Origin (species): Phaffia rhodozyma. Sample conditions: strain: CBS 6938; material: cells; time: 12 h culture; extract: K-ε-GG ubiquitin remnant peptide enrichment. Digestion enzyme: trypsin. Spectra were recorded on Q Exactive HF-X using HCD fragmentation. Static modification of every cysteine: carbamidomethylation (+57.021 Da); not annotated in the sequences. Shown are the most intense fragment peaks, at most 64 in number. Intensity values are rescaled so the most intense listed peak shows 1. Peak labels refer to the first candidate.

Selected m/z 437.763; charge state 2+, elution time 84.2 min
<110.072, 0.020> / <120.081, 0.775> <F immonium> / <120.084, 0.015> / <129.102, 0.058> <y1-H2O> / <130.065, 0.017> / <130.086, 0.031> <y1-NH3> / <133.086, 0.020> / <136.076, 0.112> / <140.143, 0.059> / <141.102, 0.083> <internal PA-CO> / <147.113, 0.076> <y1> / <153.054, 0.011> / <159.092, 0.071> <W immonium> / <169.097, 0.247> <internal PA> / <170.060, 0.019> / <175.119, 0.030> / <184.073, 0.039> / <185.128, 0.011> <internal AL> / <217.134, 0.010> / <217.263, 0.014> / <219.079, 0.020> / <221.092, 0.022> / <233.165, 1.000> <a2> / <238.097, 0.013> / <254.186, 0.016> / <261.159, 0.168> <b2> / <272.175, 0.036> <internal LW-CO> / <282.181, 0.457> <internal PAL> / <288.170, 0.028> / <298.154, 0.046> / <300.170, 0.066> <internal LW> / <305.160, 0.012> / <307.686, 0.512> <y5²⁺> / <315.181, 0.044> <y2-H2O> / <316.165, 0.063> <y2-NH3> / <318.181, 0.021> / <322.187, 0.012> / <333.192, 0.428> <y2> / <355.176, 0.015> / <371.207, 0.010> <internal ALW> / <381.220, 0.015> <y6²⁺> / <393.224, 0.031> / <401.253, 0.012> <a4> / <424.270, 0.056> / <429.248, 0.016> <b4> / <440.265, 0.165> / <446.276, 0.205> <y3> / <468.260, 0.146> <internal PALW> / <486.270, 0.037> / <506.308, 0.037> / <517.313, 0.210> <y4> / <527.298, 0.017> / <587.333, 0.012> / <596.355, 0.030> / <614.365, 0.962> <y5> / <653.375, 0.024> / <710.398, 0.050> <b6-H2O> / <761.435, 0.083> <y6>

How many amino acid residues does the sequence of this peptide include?
Residues: 7.

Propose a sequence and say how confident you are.
IFPALWK
Confidence: 99%
Other candidates: -

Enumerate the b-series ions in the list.
b2 and b4.

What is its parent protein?
Clavaminate synthase-like protein (A0A0F7SP63), residues 270 to 276; the same sequence is also encoded elsewhere (other genes: 1).